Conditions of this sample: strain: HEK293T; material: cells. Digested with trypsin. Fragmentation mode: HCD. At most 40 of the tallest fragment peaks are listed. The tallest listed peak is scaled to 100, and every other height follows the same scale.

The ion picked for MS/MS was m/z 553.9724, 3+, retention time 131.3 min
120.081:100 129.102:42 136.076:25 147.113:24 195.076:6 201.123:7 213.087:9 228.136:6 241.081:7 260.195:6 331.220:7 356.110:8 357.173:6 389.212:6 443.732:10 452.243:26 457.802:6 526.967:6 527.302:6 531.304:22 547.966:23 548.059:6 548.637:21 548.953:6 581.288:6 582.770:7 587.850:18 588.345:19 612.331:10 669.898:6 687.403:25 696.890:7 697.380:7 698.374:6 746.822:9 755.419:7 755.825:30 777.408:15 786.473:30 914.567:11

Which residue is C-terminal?
K = lysine.

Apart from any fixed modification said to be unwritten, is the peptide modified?
Yes - oxidation on M6.

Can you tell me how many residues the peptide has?
A total of 14 residues.

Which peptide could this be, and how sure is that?
QEDLIM(ox)KVENLALK
Reliability: secure
Next best: none

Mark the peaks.
129.10: y1-H2O, 786.47: y7, 687.40: y6, 147.11: y1, 547.97: precursor-H2O+++, 531.30: y9++, 587.85: y10++, 914.57: y8, 356.11: b3-NH3, 241.08: b2-NH3, 260.20: y2, 581.29: b5-H2O

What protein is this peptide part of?
Transcription initiation factor TFIID subunit 7 (TAF7, Q15545), residues 302 to 315.

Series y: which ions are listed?
y1, y2, y6, y7, y8, y9 and y10.

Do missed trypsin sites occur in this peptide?
1 (after K7).

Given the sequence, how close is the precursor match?
A theoretical m/z of 553.9710 puts the error at +2.4 ppm.